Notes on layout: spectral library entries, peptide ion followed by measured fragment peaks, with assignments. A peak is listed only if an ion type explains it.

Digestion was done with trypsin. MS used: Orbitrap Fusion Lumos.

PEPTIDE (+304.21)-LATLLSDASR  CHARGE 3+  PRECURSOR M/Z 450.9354
203.066, 46 int(SD)
245.124, 84 y2-NH3
262.151, 46 y2
274.102, 51 int(SDA)
305.213, 151 tag ion
315.177, 29 y3-H2O
316.160, 38 y3-NH3
333.187, 560 y3
390.302, 95 a1
418.298, 351 b1
431.187, 32 y4-NH3
448.214, 257 y4
461.341, 27 a2
489.334, 528 b2
517.235, 49 y5-H2O
518.217, 43 y5-NH3
535.245, 999 y5
562.387, 64 a3
572.371, 550 b3-H2O
590.382, 915 b3
630.318, 88 y6-H2O
631.306, 32 y6-NH3
648.329, 488 y6
675.471, 98 a4
685.456, 155 b4-H2O
703.466, 328 b4
761.413, 76 y7
Chance of being right: 0.99

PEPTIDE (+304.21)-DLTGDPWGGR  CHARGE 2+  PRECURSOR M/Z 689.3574
175.119, 24 y1
256.144, 22 int(PW-CO)
284.139, 33 int(PW)
289.162, 12 y3
305.213, 17 tag ion
341.160, 15 int(PWG)
420.241, 70 b1
458.213, 13 y4-NH3
533.324, 25 b2
555.266, 63 y5-NH3
572.293, 999 y5
634.372, 19 b3
691.393, 16 b4
806.420, 343 b5
958.471, 85 y9
Chance of being right: 0.99